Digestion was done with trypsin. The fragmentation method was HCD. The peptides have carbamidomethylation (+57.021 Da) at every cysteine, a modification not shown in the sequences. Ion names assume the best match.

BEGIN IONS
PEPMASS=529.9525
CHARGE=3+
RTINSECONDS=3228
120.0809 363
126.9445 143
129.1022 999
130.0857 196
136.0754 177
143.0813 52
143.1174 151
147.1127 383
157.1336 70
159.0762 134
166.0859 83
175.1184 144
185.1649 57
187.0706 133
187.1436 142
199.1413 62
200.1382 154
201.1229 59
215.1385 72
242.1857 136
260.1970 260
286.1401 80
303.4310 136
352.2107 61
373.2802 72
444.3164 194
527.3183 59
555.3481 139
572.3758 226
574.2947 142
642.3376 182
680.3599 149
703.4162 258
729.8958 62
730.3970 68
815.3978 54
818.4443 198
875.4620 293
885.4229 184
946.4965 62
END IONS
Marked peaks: 129.1022 -> y1-H2O | 147.1127 -> y1 | 875.4620 -> y8 | 260.1970 -> y2 | 703.4162 -> y6 | 572.3758 -> y5 | 818.4443 -> y7 | 130.0857 -> y1-NH3 | 444.3164 -> y4 | 885.4229 -> b9 | 642.3376 -> b6 | 187.1436 -> y3++ | 555.3481 -> y5-NH3 | 242.1857 -> b2 | 159.0762 -> internal-DA-CO | 187.0706 -> internal-DA | 286.1401 -> internal-DAV | 373.2802 -> y3 | 946.4965 -> y9 | 352.2107 -> y6++ | 527.3183 -> b5
Matches: {"LKDAVDAGDMQAILK": "99%"}
Mods: none
Molecular formula: C68H118N18O23S
Calculated mass: 1586.8338 Da
Explained intensity: 67%
Cleavages seen: 11 of 14
Neutral mass: 1586.836 Da
Order taken from the database: L1-K2, D3-V5